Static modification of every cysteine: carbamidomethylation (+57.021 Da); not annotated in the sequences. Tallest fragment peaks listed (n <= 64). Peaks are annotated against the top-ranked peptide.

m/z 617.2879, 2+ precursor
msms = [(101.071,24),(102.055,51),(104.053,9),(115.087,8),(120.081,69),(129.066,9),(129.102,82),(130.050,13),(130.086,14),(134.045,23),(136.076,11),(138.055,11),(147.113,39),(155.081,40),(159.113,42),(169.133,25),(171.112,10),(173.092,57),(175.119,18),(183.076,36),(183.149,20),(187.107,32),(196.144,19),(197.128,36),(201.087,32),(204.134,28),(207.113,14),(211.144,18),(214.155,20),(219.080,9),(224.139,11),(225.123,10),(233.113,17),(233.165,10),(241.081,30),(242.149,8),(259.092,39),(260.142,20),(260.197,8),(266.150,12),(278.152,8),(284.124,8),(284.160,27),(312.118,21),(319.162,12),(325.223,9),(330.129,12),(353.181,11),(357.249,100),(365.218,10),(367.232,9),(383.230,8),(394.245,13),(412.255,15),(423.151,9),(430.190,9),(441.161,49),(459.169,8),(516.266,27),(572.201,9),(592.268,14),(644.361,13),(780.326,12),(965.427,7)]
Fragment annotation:
y1: 134.045
y2: 233.113
y5: 516.266
y6: 644.361
b2: 201.087
b3: 330.129
b4: 459.169
b2-H2O: 183.076
b3-H2O: 312.118
b4-H2O: 441.161
b5-H2O: 572.201
a1: 102.055
a2: 173.092
internal-PVS-H2O: 266.150
internal-PVS: 284.160
internal-KPV: 325.223
internal-PVSV: 383.230
internal-KPVS: 412.255
immonium M: 104.053
Likeliest peptide: EAEEMKPVSVD
Certainty: very strong
Modifications: none; Chemical formula: C51H84N12O21S; Monoisotopic mass: 1232.5595 Da; Precursor mass error: +1.4 ppm; Intensity explained: 31%; Bonds covered: 7 of 10; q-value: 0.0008; Order not fixed by the main ion series: E1-A2, P7-S9

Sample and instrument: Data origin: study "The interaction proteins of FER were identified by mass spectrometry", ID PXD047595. Organism of origin: Arabidopsis thaliana. Sample conditions: genotype: FER-GFP transgenic; treatment: FER-GFP pull-down. The peptides come from proteins digested with trypsin. Recorded with HCD fragmentation (instrument: Q Exactive Plus).